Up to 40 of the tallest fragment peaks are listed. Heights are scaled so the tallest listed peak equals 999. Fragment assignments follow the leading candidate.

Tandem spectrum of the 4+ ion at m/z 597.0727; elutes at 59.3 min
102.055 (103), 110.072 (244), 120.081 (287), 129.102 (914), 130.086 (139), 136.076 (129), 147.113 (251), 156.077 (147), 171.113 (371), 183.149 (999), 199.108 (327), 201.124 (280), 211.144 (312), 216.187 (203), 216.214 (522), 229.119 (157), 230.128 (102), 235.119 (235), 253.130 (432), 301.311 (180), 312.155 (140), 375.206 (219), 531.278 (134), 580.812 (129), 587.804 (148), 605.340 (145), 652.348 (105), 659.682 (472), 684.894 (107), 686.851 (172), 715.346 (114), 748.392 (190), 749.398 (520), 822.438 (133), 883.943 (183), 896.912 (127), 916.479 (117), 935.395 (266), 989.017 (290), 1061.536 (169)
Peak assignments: Imm-H (110.07), y1-H2O (129.10), y1-NH3 (130.09), y1 (147.11), IG internal (171.11), a2 (183.15), PT internal (199.11), TV internal (201.12), b2 (211.14), HP internal (235.12), PDV internal (312.16), y6++ (375.21), y9++ (531.28), y10++ (580.81), PIGTVH internal (605.34), y5 (652.35), y18+++ (659.68), y12++ (686.85), y6 (749.40), y16++ (883.94), y18++ (989.02), y9 (1061.54)
Peptide call: PLPTPIGTVHPDVPSQPPHRDK
Certainty: 90%
Next best: none
Chemical formula: C107H169N31O31
Explained intensity: 66%
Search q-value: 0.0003
Protein: Casein kinase I isoform gamma-2 (Csnk1g2, Q8BVP5)
Species: Mus musculus

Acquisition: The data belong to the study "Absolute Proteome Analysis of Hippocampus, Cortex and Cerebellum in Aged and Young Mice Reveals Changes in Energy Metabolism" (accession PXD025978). Material from Mus musculus was analysed. Experimental condition: strain: C57BL/10J; extract: SDS lysate, MED FASP LysC and trypsin digest. Digestion: trypsin. Instrument: Q Exactive HF; fragmentation: HCD.